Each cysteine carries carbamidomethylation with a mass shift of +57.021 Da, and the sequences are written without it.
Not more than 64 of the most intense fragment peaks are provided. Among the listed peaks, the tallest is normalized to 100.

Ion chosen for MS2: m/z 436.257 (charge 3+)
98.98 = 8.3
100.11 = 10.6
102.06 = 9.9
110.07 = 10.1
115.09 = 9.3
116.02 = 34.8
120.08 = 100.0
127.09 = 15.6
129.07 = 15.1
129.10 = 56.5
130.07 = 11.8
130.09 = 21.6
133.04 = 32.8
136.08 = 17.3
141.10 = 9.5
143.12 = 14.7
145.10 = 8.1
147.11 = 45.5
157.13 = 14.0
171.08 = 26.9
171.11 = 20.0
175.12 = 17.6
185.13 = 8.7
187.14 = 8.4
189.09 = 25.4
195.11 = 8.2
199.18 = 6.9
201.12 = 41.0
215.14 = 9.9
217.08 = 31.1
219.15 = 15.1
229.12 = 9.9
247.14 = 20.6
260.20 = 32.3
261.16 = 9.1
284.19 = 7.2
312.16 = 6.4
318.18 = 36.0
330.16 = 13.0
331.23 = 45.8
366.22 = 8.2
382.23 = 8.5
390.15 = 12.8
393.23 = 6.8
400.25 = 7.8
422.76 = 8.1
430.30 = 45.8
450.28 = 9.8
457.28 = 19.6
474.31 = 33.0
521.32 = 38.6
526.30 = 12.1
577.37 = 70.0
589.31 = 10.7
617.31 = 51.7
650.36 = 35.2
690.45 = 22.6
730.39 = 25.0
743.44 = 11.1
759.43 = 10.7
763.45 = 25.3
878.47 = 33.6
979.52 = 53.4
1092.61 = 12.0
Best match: KVTAGCLFVALK (prob. 99%)
Mods: only the fixed ones; Formula: C60H103N15O15S; Calculated mass: 1305.7479 Da; Share of listed intensity explained: 45%; Bond coverage: 8 of 11; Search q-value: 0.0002; Organism: Enterobacter cloacae; Precursor neutral mass: 1305.749 Da
Assignments:
immonium F: 120.08
y1-H2O: 129.10
y1-NH3: 130.09
immonium C(cam): 133.04
y1: 147.11
y2: 260.20
int. FVA: 318.18
y3: 331.23
int. TAGC: 390.15
b4: 400.25
y4: 430.30
b5: 457.28
y5: 577.37
a6: 589.31
b6: 617.31
y6: 690.45
b7: 730.39

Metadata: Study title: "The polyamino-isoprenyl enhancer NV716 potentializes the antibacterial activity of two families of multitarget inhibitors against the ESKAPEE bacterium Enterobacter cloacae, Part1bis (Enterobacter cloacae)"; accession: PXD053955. The sample comes from Enterobacter cloacae. Experimental condition: strain: ATCC 23355; material: cell lysate; extract: streptavidin enrichment of click-labelled proteins. Enzymatic digestion was performed using trypsin. MS instrument: Q Exactive Plus. Peaks come from MaxQuant's processed lists, in which most multiply charged fragments are given as 1+.